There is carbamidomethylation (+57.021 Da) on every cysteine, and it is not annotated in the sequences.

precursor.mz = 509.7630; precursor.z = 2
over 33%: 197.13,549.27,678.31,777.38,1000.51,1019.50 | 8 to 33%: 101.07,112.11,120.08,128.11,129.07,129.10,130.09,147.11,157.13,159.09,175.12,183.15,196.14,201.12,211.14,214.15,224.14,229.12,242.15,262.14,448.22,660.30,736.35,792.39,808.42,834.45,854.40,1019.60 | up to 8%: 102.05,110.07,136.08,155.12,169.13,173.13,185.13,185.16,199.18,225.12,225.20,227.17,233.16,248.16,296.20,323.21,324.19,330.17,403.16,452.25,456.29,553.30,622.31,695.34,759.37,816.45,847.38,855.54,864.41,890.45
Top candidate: QIVETWDK (firm)
Modified residues: none | Chemical formula: C46H71N11O15 | Theoretical neutral mass: 1017.5131 Da | Matched intensity: 47% | Cleavages seen: 7 of 7 | Observed mass: 1017.511 Da | Order not shown by the fragments: none
Interpreted peaks:
y1	147.11
y2	262.14
y3	448.22
y4	549.27
y5	678.31
y6	777.38
y7	890.45
b2	242.15
y1-H2O	129.10
y1-NH3	130.09
y5-H2O	660.30
y6-H2O	759.37
b2-H2O	224.14
b2-NH3	225.12
b3-H2O	323.21
b3-NH3	324.19
b4-H2O	452.25
b5-H2O	553.30
b7-H2O	854.40
a1	101.07
a2	214.15
internal VE-CO	201.12
internal VE	229.12
internal VET	330.17
internal TWD	403.16
immonium E	102.05
immonium W	159.09

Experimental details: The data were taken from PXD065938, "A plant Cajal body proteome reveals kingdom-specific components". Species sampled: Nicotiana benthamiana. The sample: material: leaf nuclear fractions and isolated Cajal bodies; extract: fluorescence-activated sorted nuclei and particles, crosslink reversed; method: label-free, Orbitrap Exploris 480, top20 HCD; pooled peak list. Proteins were digested with trypsin. Fragment m/z values are singly charged equivalents where a charge could be assigned, and as recorded otherwise.